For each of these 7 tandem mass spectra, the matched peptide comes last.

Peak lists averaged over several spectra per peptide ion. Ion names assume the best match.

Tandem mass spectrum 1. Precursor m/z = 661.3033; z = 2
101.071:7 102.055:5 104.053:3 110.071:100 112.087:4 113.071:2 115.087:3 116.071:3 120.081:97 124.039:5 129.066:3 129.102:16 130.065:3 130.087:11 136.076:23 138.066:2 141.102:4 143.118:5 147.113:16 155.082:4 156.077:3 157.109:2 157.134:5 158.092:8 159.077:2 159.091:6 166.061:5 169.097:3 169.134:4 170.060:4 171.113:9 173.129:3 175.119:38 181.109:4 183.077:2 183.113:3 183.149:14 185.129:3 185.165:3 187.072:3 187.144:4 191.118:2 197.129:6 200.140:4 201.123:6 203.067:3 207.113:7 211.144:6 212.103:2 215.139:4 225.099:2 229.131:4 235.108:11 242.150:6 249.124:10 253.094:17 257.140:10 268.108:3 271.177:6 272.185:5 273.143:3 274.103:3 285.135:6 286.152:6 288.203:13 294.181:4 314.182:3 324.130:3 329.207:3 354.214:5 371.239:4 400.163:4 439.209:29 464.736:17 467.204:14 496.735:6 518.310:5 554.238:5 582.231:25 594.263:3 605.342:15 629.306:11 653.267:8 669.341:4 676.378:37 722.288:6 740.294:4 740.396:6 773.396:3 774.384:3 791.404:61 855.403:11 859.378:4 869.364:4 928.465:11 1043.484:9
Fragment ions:
| m/z | ion |
|---|---|
| 175.119 | y1 |
| 288.203 | y2 |
| 669.341 | y5 |
| 855.403 | y7 |
| 496.735 | y8^2+ |
| 183.077 | b2 |
| 467.204 | b4 |
| 582.231 | b5 |
| 653.267 | b6 |
| 740.294 | b7 |
| 157.109 | y1-H2O |
| 158.092 | y1-NH3 |
| 271.177 | y2-NH3 |
| 371.239 | y3-CH4SO |
| 518.310 | y4-CH4SO |
| 605.342 | y5-CH4SO |
| 676.378 | y6-CH4SO |
| 791.404 | y7-CH4SO |
| 928.465 | y8-CH4SO |
| 464.736 | y8-CH4SO^2+ |
| 722.288 | b7-H2O |
| 869.364 | b8-H2O |
| 155.082 | a2 |
| 439.209 | a4 |
| 554.238 | a5 |
| 629.306 | parent-CH4SO^2+ |
| 274.103 | DAS internal |
| 324.130 | HDA internal |
| 400.163 | FHD internal |
| 104.053 | immonium M |
| 110.071 | immonium H |
| 112.087 | immonium R-NH3 |
| 120.081 | immonium F |
Call: Q(pyro)AFHDASFM(ox)LR (99%)

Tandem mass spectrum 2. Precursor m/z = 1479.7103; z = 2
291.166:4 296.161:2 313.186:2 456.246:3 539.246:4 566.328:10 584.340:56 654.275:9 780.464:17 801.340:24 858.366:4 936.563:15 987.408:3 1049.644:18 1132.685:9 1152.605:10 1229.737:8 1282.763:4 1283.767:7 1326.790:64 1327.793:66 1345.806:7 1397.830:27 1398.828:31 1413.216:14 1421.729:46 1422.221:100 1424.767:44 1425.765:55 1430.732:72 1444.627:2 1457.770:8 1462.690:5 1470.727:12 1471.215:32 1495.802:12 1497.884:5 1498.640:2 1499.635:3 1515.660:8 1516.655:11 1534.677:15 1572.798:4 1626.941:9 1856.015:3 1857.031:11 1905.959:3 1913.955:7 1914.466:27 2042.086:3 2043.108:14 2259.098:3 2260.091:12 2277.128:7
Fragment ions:
| m/z | ion |
|---|---|
| 291.166 | y3 |
| 584.340 | y6 |
| 780.464 | y8 |
| 936.563 | y9 |
| 1049.644 | y10 |
| 1424.767 | y13 |
| 1495.802 | y14 |
| 313.186 | b3 |
| 566.328 | y6-H2O |
| 1132.685 | y11-H3PO4 |
| 1229.737 | y12-H3PO4 |
| 1326.790 | y13-H3PO4 |
| 1397.830 | y14-H3PO4 |
| 1856.015 | y18-H3PO4 |
| 2042.086 | y20-H3PO4 |
| 1152.605 | y22-H3PO4^2+ |
| 296.161 | b3-NH3 |
| 539.246 | b5-H2O |
| 654.275 | b6-H2O |
| 801.340 | b7-H2O |
| 858.366 | b8-H2O |
| 987.408 | b9-H2O |
| 1516.655 | b14-H2O |
| 1430.732 | parent-H3PO4^2+ |
| 1327.793 | y13-H3PO4 iso1 |
| 1398.828 | y14-H3PO4 iso1 |
| 1425.765 | y13 iso1 |
Call: QLAEDN(deam)FGETEEVAPPT(ph)LRPVPPVSGK (99%)

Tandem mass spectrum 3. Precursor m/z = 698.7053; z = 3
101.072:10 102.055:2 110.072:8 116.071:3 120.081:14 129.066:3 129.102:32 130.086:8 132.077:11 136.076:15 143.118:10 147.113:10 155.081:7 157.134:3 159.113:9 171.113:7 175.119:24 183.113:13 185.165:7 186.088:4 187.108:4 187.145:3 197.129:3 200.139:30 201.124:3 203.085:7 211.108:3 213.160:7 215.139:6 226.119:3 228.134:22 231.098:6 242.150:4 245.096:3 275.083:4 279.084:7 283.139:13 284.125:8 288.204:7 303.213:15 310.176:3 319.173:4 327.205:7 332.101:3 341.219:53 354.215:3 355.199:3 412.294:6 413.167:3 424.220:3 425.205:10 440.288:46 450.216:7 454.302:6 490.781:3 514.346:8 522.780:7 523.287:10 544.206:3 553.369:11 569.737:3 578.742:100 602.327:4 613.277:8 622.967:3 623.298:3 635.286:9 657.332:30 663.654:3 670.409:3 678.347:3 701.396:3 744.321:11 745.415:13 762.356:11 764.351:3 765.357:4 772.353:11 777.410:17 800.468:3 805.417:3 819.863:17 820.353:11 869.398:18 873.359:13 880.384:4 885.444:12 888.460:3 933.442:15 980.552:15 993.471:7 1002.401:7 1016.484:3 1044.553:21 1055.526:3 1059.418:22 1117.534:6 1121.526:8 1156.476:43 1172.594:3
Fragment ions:
| m/z | ion |
|---|---|
| 175.119 | y1 |
| 303.213 | y2 |
| 602.327 | y5 |
| 701.396 | y6 |
| 800.468 | y7 |
| 1044.553 | y9 |
| 522.780 | y9^2+ |
| 777.410 | y14^2+ |
| 228.134 | b2 |
| 327.205 | b3 |
| 980.552 | y9-CH4SO |
| 490.781 | y9-CH4SO^2+ |
| 745.415 | y14-CH4SO^2+ |
| 211.108 | b2-NH3 |
| 310.176 | b3-NH3 |
| 424.220 | b4-H2O |
| 425.205 | b4-NH3 |
| 523.287 | b5-H2O |
| 678.347 | b7-NH3 |
| 805.417 | b8-H2O |
| 101.072 | a1 |
| 200.139 | a2 |
Call: QVVDVPGQVQPM(ox)VVSPDKR (99%)

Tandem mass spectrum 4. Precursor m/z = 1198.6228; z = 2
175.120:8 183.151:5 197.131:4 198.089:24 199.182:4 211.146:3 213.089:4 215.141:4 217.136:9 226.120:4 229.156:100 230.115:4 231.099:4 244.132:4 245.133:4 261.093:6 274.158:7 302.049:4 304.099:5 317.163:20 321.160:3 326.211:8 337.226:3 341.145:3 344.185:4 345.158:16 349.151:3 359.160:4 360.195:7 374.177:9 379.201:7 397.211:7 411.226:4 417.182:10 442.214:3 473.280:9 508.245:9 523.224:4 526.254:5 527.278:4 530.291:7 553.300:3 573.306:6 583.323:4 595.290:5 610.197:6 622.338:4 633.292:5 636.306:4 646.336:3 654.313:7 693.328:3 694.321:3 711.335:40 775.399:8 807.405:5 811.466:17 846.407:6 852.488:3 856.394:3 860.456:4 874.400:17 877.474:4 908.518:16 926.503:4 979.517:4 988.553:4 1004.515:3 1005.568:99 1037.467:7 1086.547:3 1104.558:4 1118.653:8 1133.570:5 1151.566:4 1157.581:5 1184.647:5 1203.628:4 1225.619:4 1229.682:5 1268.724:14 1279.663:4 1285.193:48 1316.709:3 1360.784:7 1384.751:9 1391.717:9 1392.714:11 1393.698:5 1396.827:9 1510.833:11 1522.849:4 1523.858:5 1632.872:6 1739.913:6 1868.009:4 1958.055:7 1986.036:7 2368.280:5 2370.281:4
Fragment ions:
| m/z | ion |
|---|---|
| 811.466 | y7 |
| 908.518 | y8 |
| 1005.568 | y9 |
| 1118.653 | y10 |
| 1522.849 | y13 |
| 397.211 | b4 |
| 526.254 | b5 |
| 654.313 | b6 |
| 711.335 | b7 |
| 874.400 | b8 |
| 1037.467 | b9 |
| 1229.682 | y11-NH3 |
| 379.201 | b4-H2O |
| 508.245 | b5-H2O |
| 636.306 | b6-H2O |
| 693.328 | b7-H2O |
| 856.394 | b8-H2O |
| 846.407 | a8 |
| 341.145 | TEQ-H2O internal |
| 344.185 | LTE internal |
| 349.151 | QGY internal |
| 359.160 | TEQ internal |
| 633.292 | PPPPED internal |
| 1523.858 | y13 iso1 |
Call: Q(pyro)ALTEQGYYLQLPPPPEDLLK (99%)

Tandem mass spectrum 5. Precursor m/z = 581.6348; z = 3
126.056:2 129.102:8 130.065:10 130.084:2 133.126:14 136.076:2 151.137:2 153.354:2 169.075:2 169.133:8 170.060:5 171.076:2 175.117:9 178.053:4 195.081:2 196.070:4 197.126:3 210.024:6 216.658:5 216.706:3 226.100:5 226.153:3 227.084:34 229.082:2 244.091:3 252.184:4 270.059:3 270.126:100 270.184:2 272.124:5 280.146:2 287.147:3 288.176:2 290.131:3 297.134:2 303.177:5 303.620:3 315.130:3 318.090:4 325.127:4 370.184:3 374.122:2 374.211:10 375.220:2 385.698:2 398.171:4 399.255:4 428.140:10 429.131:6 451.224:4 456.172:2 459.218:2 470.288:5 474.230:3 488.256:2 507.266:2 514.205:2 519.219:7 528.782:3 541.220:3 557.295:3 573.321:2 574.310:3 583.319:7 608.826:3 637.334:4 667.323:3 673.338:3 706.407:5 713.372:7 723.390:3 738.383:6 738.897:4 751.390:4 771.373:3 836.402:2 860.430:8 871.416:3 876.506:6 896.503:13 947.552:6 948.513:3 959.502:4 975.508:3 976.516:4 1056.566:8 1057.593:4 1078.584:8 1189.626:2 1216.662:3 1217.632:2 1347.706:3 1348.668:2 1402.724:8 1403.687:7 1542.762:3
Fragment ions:
| m/z | ion |
|---|---|
| 151.137 | y1 |
| 252.184 | y2 |
| 399.255 | y3 |
| 470.288 | y4 |
| 713.372 | y6 |
| 860.430 | y7 |
| 959.502 | y8 |
| 1056.566 | y9 |
| 528.782 | y9^2+ |
| 133.126 | y1-H2O |
| 428.140 | b4-H2O |
| 541.220 | b5-H2O |
Call: QSDDLKPVFDQAFTK(+4) (90%)

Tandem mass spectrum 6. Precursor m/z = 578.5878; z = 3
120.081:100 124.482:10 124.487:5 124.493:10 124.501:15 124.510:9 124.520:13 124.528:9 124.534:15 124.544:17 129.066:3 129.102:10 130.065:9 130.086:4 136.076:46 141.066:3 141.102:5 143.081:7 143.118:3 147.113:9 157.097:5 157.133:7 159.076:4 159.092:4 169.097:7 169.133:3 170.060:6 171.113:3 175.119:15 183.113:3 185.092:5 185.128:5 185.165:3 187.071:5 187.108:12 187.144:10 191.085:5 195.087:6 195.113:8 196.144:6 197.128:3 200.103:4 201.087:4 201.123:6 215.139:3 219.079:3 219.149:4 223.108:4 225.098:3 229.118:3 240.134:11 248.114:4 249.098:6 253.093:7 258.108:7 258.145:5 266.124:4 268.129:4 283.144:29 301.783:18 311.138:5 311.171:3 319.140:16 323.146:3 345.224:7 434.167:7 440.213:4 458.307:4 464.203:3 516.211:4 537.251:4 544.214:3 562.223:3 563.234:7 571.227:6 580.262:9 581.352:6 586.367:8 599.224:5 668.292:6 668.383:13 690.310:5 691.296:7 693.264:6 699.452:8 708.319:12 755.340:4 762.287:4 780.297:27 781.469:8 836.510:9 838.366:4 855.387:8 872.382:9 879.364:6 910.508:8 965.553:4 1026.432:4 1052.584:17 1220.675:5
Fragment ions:
| m/z | ion |
|---|---|
| 319.140 | y2 |
| 434.167 | y3 |
| 562.223 | y4 |
| 693.264 | y5 |
| 780.297 | y6 |
| 879.364 | y7 |
| 1026.432 | y8 |
| 266.124 | b2 |
| 323.146 | b3 |
| 580.262 | b5 |
| 708.319 | b6 |
| 855.387 | b7 |
| 544.214 | y4-H2O |
| 762.287 | y6-H2O |
| 248.114 | b2-H2O |
| 249.098 | b2-NH3 |
| 563.234 | b5-NH3 |
| 690.310 | b6-H2O |
| 691.296 | b6-NH3 |
| 838.366 | b7-NH3 |
| 120.081 | immonium F |
| 136.076 | immonium Y |
| 159.092 | immonium W |
Call: QHGWAQFVSMQDHY (99%)

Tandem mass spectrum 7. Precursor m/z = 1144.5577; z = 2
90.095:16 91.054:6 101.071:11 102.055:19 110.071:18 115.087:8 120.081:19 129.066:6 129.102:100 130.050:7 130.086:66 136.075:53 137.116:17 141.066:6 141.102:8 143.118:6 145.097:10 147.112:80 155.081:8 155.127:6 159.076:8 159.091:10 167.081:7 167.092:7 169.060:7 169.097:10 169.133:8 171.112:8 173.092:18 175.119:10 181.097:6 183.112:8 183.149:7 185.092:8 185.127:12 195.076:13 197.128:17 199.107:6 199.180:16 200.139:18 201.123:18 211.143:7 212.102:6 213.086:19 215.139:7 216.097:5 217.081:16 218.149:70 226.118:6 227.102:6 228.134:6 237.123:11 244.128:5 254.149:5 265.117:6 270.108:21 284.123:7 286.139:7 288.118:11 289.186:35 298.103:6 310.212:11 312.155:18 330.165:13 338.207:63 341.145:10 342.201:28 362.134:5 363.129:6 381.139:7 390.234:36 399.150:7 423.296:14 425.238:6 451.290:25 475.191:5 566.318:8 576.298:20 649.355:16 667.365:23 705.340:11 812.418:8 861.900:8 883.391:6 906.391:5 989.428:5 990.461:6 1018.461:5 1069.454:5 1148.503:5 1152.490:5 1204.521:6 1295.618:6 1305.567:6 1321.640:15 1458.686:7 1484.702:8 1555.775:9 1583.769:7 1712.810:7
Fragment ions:
| m/z | ion |
|---|---|
| 147.112 | y1 |
| 218.149 | y2 |
| 289.186 | y3 |
| 390.234 | y4 |
| 576.298 | y6 |
| 705.340 | y7 |
| 1295.618 | y12 |
| 1458.686 | y13 |
| 861.900 | y15^2+ |
| 338.207 | b3 |
| 451.290 | b4 |
| 566.318 | b5 |
| 667.365 | b6 |
| 1321.640 | b11 |
| 1484.702 | b12 |
| 1583.769 | b13 |
| 1712.810 | b14 |
| 129.102 | y1-H2O |
| 130.086 | y1-NH3 |
| 200.139 | y2-H2O |
| 201.123 | y2-NH3 |
| 649.355 | b6-H2O |
| 812.418 | b7-H2O |
| 197.128 | a2 |
| 310.212 | a3 |
| 423.296 | a4 |
| 1555.775 | a13 |
| 145.097 | TA-CO internal |
| 155.081 | TA-H2O internal |
| 173.092 | TA internal |
| 217.081 | DT internal |
| 226.118 | TAA-H2O internal |
| 237.123 | TY-CO internal |
| 244.128 | TAA internal |
| 265.117 | TY internal |
| 270.108 | GET-H2O internal |
| 286.139 | VEG internal |
| 288.118 | GET internal |
| 312.155 | LDT-H2O internal |
| 330.165 | LDT internal |
| 342.201 | LLD internal |
| 102.055 | immonium E |
| 136.075 | immonium Y |
Call: Q(pyro)ILLDTYYGRDYVEGETAAK (99%)

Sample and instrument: The sample was sourced from Escherichia coli. The spectra were recorded with HCD fragmentation.